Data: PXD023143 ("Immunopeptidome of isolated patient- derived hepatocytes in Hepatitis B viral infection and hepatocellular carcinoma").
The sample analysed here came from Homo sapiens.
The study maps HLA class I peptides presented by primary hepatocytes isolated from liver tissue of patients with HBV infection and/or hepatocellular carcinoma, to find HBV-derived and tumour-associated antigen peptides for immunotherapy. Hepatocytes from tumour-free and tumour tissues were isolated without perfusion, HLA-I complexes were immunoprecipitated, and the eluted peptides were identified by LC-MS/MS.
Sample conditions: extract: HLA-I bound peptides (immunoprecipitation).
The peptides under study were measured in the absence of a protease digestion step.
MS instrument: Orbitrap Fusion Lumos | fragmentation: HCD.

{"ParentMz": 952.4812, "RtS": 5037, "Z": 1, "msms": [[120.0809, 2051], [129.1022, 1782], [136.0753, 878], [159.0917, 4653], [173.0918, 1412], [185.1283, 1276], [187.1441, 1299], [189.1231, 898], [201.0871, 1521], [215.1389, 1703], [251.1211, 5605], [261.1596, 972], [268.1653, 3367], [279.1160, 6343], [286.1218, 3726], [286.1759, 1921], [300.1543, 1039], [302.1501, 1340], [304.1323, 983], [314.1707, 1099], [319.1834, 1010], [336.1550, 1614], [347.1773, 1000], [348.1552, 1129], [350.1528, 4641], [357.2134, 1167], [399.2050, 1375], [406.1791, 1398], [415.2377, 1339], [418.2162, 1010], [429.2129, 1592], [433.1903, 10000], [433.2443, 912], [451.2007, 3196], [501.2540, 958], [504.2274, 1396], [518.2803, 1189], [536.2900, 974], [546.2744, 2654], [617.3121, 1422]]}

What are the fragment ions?
189.1231 y2 +GL
279.1160 b2 +FM
350.1528 b3 +A
451.2007 b4 +T
300.1543 y3-H2O
433.1903 b4-H2O
546.2744 b5-H2O
617.3121 b6-H2O
251.1211 a2
173.0918 int. AT
185.1283 int. IA
187.1441 int. TI-CO
201.0871 int. AE
215.1389 int. TI
268.1653 int. ATI-H2O
286.1218 int. MAT-H2O
286.1759 int. ATI
304.1323 int. MAT
314.1707 int. IAE
357.2134 int. ATIA
120.0809 imm. F

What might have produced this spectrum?
FMATIAEGL
Reliability: 0.99

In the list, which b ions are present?
b2, b3 and b4.

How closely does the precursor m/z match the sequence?
From the calculated m/z, 952.4808, an error of +0.4 ppm follows.

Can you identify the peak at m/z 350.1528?
The peak at m/z 350.1528 comes from b3, that is, the first 3 residues (FMA), charge 1+.